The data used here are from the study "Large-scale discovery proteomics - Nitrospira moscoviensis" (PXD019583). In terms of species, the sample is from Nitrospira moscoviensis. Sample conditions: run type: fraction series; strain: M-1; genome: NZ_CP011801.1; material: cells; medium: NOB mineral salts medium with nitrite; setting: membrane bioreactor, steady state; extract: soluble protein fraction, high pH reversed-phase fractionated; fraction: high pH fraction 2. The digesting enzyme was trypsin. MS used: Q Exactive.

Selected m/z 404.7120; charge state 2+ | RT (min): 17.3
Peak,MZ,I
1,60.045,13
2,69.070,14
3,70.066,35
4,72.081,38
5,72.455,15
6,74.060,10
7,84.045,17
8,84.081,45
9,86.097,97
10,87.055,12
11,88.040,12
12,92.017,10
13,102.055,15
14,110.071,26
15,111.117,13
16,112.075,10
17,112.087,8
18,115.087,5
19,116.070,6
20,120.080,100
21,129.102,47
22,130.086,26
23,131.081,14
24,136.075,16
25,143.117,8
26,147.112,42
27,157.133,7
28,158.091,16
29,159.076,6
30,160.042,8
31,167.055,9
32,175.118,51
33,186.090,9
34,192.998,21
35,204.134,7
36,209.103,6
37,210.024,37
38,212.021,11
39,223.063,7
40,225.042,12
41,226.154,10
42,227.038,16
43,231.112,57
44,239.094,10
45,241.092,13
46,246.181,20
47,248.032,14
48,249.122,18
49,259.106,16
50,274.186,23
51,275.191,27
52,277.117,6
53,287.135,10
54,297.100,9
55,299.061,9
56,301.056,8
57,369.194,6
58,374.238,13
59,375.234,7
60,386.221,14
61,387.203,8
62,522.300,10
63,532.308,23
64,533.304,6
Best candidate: EFGTGAVK 0.95
PTMs: none | Calculated mass: 807.4127 Da | Precursor mass error: -4.0 ppm | Cleavages seen: 4 of 7 | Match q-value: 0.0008 | Source protein: Valine--tRNA ligase (valS, A0A0K2GDE5) | Position in protein: 270-277 | Protein's organism: Nitrospira moscoviensis | Stretches of unproven order: E1-F2, G3-T4, G5-A6
Identified fragments:
147.112,y1
246.181,y2
374.238,y4
532.308,y6
277.117,b2
129.102,y1-18
130.086,y1-17
259.106,b2-18
102.055,a1
249.122,a2
287.135,GTGA internal
72.081,V immonium
74.060,T immonium
84.045,E-18 immonium
84.081,K-17 immonium
120.080,F immonium